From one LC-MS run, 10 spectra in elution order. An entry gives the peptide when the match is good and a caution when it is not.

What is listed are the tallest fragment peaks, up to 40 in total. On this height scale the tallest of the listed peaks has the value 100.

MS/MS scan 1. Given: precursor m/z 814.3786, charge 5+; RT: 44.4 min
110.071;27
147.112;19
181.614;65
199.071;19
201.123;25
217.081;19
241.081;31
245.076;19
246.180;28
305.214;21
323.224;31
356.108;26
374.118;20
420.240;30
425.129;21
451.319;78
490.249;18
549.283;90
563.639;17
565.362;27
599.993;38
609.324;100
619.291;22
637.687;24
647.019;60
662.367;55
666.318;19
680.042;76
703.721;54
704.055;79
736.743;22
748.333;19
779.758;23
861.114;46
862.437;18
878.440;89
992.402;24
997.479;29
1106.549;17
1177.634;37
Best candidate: [TMTpro]-DELTDLDQSNVTEET[Phospho]PEGEEHHPVADTENK[TMTpro] with an M+1 precursor (uncertain) or [TMTpro]-DELTDLDQS[Phospho]NVTEETPEGEEHHPVADTENK[TMTpro] with an M+1 precursor (outside chance) or [TMTpro]-DELTDLDQSNVT[Phospho]EETPEGEEHHPVADTENK[TMTpro] with an M+1 precursor (outside chance)
Localization is not certain.
Fragment assignments (best match): [(110.071, "imm(H)"), (305.214, "cleaved tag"), (420.240, "b1"), (451.319, "y1"), (549.283, "b2"), (565.362, "y2"), (662.367, "b3"), (878.440, "b5"), (1106.549, "b7"), (1177.634, "y8")]

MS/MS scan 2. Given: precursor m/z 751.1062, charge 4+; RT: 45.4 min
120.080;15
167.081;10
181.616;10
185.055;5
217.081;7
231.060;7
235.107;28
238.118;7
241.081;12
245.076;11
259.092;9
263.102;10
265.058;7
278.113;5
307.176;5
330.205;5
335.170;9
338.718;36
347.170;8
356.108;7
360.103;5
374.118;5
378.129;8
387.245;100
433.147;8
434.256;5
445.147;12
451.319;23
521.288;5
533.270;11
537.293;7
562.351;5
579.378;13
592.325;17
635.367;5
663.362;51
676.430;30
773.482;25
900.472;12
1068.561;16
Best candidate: [TMTpro]-ESAAPAS[Phospho]PAPS[Phospho]PAPS[Phospho]PTPAPPQK[TMTpro] (outside chance) or [TMTpro]-ESAAPAS[Phospho]PAPS[Phospho]PAPSPT[Phospho]PAPPQK[TMTpro] (outside chance) or [TMTpro]-ESAAPAS[Phospho]PAPSPAPS[Phospho]PT[Phospho]PAPPQK[TMTpro] (outside chance)
Localization is not certain.
Fragment assignments (best match): [(265.058, "S[Phospho]P internal"), (330.205, "y3-NH3 2+"), (338.718, "y3 2+"), (387.245, "y4 2+"), (433.147, "PAS[Phospho]P internal"), (434.256, "b1"), (451.319, "y1"), (521.288, "b2"), (562.351, "y2-NH3"), (579.378, "y2"), (592.325, "b3"), (635.367, "a4"), (663.362, "b4"), (676.430, "y3"), (773.482, "y4"), (900.472, "b7-H3PO4"), (1068.561, "b9-H3PO4")]

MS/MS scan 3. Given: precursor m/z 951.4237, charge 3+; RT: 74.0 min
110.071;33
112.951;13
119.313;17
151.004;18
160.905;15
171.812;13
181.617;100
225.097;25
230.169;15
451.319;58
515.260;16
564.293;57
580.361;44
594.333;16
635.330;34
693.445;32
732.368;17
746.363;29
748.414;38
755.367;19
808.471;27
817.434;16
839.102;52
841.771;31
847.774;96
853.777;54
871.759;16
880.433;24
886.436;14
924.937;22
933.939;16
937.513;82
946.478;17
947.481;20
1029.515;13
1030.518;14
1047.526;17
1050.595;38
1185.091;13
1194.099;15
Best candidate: [TMTpro]-GSDALS[Phospho]ETS[Phospho]S[Phospho]VSHIEDLEK[TMTpro] (outside chance) or [TMTpro]-GSDALS[Phospho]ETSS[Phospho]VS[Phospho]HIEDLEK[TMTpro] (outside chance) or [TMTpro]-GSDALS[Phospho]ETS[Phospho]SVS[Phospho]HIEDLEK[TMTpro] (outside chance) or [TMTpro]-GSDALSET[Phospho]S[Phospho]S[Phospho]VSHIEDLEK[TMTpro] (outside chance)
Localization is not certain.
Fragment assignments (best match): [(110.071, "imm(H)"), (225.097, "SH internal"), (451.319, "y1"), (564.293, "b3"), (580.361, "y2"), (594.333, "y7 2+"), (635.330, "b4"), (693.445, "y3"), (748.414, "b5"), (808.471, "y4"), (817.434, "b6-H3PO4"), (937.513, "y5"), (946.478, "b7-H3PO4"), (1047.526, "b8-H3PO4"), (1050.595, "y6")]

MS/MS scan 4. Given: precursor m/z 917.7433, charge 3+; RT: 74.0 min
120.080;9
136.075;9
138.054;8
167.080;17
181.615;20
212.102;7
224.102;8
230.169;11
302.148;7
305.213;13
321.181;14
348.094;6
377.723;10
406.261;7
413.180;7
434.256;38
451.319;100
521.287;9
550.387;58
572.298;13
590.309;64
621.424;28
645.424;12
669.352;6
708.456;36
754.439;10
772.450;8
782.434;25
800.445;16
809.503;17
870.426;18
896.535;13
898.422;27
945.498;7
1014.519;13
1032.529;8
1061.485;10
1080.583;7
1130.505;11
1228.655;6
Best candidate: [TMTpro]-ESS[Phospho]PLYS[Phospho]PTFS[Phospho]DSTSAVK[TMTpro] (favoured) or [TMTpro]-ESS[Phospho]PLYS[Phospho]PT[Phospho]FSDSTSAVK[TMTpro] (outside chance)
Localization is not certain.
Fragment assignments (best match): [(120.080, "imm(F)"), (136.075, "imm(Y)"), (305.213, "cleaved tag"), (406.261, "a1"), (434.256, "b1"), (451.319, "y1"), (521.287, "b2"), (550.387, "y2"), (590.309, "b3-H3PO4"), (621.424, "y3"), (708.456, "y4"), (800.445, "b5-H3PO4"), (809.503, "y5"), (870.426, "a5"), (896.535, "y6"), (898.422, "b5"), (1061.485, "b6"), (1080.583, "y8-H3PO4"), (1130.505, "b7-H3PO4")]

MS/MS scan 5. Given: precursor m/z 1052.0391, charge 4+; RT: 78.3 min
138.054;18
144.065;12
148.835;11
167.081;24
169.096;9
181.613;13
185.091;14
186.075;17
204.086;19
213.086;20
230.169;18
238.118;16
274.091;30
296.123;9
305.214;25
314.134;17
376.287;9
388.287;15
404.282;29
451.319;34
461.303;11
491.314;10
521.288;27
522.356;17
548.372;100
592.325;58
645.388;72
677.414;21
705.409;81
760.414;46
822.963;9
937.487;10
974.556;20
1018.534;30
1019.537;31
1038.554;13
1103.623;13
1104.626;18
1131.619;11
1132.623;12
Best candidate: [TMTpro]-VSGPDPK[TMTpro]PGSNC[Carbamidomethyl]S[Phospho]PAQSVLSEVPSVPTNGM[Oxidation]AK[TMTpro] with an M+2 precursor (favoured)
Fragment assignments: [(305.214, "cleaved tag"), (376.287, "a1"), (404.282, "b1"), (451.319, "y1"), (491.314, "b2"), (522.356, "y2"), (645.388, "b4"), (760.414, "b5"), (822.963, "b11 2+"), (937.487, "b13-H3PO4 2+"), (974.556, "y7-CH4SO"), (1038.554, "y7")]

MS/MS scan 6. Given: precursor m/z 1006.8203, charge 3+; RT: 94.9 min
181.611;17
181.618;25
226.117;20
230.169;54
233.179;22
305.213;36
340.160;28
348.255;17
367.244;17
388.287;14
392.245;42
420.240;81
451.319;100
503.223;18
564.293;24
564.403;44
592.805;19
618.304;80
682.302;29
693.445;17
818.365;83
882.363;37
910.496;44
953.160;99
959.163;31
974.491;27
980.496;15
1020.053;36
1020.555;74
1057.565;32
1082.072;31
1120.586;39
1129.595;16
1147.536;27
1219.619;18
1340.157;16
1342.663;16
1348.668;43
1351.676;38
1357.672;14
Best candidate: [TMTpro]-DM[Oxidation]DMS[Phospho]PLRPQNYLFGC[Carbamidomethyl]ELK[TMTpro] (probable)
Modified residues: a TMTpro tag on the N-terminus, oxidation on M2, phosphorylation on S5, carbamidomethylation on C16 and a TMTpro tag on K19
Precursor error: +1.4 ppm
Fragment assignments: [(305.213, "cleaved tag"), (340.160, "PQN internal"), (367.244, "PLR internal"), (392.245, "a1"), (420.240, "b1"), (451.319, "y1"), (503.223, "PQNY internal"), (564.403, "y2"), (618.304, "b3-CH4SO"), (682.302, "b3"), (693.445, "y3"), (882.363, "b5-H3PO4"), (910.496, "y5"), (1020.053, "y14 2+"), (1020.555, "y14 2+ isotope"), (1057.565, "y6")]

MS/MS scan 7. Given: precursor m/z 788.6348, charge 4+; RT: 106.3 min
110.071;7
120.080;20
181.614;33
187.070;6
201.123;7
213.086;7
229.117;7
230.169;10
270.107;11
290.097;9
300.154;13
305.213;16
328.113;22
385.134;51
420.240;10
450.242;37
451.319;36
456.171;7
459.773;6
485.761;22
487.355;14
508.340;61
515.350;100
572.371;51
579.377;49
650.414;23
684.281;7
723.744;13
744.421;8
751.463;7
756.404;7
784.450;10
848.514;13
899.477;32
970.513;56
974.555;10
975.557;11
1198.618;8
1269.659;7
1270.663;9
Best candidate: [TMTpro]-PIGPDDAIDALSSDFTC[Carbamidomethyl]GS[Phospho]PTAAGK[TMTpro] (favoured) or [TMTpro]-PIGPDDAIDALS[Phospho]SDFTC[Carbamidomethyl]GSPTAAGK[TMTpro] (outside chance) or [TMTpro]-PIGPDDAIDALSS[Phospho]DFTC[Carbamidomethyl]GSPTAAGK[TMTpro] (outside chance)
Localization is not certain.
Fragment assignments (best match): [(120.080, "imm(F)"), (187.070, "DA internal"), (201.123, "LS internal"), (213.086, "PD internal"), (229.117, "ID internal"), (270.107, "GPD internal"), (290.097, "SSD internal"), (300.154, "DAI internal"), (305.213, "cleaved tag"), (328.113, "PDD internal"), (385.134, "GPDD internal"), (451.319, "y1"), (487.355, "a2"), (508.340, "y2"), (515.350, "b2"), (572.371, "b3"), (579.377, "y3"), (650.414, "y4"), (751.463, "y5"), (784.450, "b5"), (848.514, "y6"), (899.477, "b6"), (970.513, "b7"), (974.555, "y8-H3PO4"), (975.557, "y8-H3PO4 isotope"), (1198.618, "b9"), (1269.659, "b10"), (1270.663, "b10 isotope")]

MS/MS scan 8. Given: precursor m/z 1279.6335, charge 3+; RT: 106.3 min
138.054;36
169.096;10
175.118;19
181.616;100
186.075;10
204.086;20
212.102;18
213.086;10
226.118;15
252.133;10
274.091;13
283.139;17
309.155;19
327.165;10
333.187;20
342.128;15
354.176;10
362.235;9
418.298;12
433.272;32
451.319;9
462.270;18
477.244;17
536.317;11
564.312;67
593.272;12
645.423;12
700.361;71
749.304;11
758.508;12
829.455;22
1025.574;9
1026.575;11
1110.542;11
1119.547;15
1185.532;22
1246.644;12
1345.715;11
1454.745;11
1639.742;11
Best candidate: [TMTpro]-LGLGIDEDEVAAEEPNAAVPDEIPPLEGDEDASR (probable)
Modified residues: a TMTpro tag on the N-terminus
Precursor error: +8.8 ppm
Fragment assignments: [(175.118, "y1"), (333.187, "y3"), (418.298, "b1"), (593.272, "y11 2+"), (645.423, "b4"), (749.304, "y7"), (758.508, "b5"), (1185.532, "y11"), (1246.644, "b9"), (1345.715, "b10"), (1639.742, "y15")]

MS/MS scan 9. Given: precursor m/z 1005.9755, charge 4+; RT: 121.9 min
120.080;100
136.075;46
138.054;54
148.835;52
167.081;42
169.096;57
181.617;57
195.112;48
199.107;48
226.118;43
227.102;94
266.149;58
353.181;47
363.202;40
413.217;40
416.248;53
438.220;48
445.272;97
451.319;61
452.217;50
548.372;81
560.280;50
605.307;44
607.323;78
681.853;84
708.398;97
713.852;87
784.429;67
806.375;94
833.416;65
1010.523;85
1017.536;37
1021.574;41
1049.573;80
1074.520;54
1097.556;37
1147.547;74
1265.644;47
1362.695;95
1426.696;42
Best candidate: [TMTpro]-S[Phospho]APPS[Phospho]PPFPPPPAFPELAAC[Carbamidomethyl]TPPASPEPM[Oxidation]SALASR with an M+1 precursor (uncertain)
Fragment assignments: [(120.080, "imm(F)"), (266.149, "APP internal"), (353.181, "PPAS internal"), (363.202, "PPPA internal"), (413.217, "PPAF internal"), (445.272, "b2-H3PO4"), (607.323, "PPPPAF internal"), (681.853, "y14-CH4SO 2+"), (713.852, "y14 2+"), (784.429, "y8-CH4SO"), (806.375, "b5-H3PO4"), (1010.523, "y10-CH4SO"), (1074.520, "y10"), (1097.556, "y11-CH4SO"), (1147.547, "b8-H3PO4"), (1265.644, "y13-CH4SO"), (1362.695, "y14-CH4SO"), (1426.696, "y14")]

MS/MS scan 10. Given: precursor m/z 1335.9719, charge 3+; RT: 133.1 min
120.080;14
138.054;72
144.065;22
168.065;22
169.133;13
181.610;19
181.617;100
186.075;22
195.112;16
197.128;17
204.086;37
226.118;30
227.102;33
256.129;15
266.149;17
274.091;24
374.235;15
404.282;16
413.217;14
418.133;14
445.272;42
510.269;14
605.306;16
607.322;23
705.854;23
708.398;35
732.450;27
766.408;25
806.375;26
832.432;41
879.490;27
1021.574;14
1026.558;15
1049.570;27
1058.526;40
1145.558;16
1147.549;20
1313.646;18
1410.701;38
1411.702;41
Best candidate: [TMTpro]-S[Phospho]APPS[Phospho]PPFPPPPAFPELAAC[Carbamidomethyl]TPPASPEPMSALASR with an M+2 precursor (uncertain)
Fragment assignments: [(120.080, "imm(F)"), (256.129, "PAS internal"), (266.149, "APP internal"), (413.217, "PPAF internal"), (445.272, "b2-H3PO4"), (510.269, "PPPAF internal"), (607.322, "PPPPAF internal"), (705.854, "y14 2+"), (806.375, "b5-H3PO4"), (832.432, "y8"), (1058.526, "y10"), (1145.558, "y11"), (1147.549, "b8-H3PO4"), (1313.646, "y13"), (1410.701, "y14"), (1411.702, "y14 isotope")]

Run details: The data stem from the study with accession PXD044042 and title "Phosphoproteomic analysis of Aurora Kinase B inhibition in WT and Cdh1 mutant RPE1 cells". organism=Homo sapiens. Experimental condition: strain: RPE1; material: cells; tmt mix: wild type and Cdh1 mutant, barasertib and untreated. The sample was digested using trypsin. The peptide ions were fragmented by HCD; the mass spectrometer was Orbitrap Eclipse.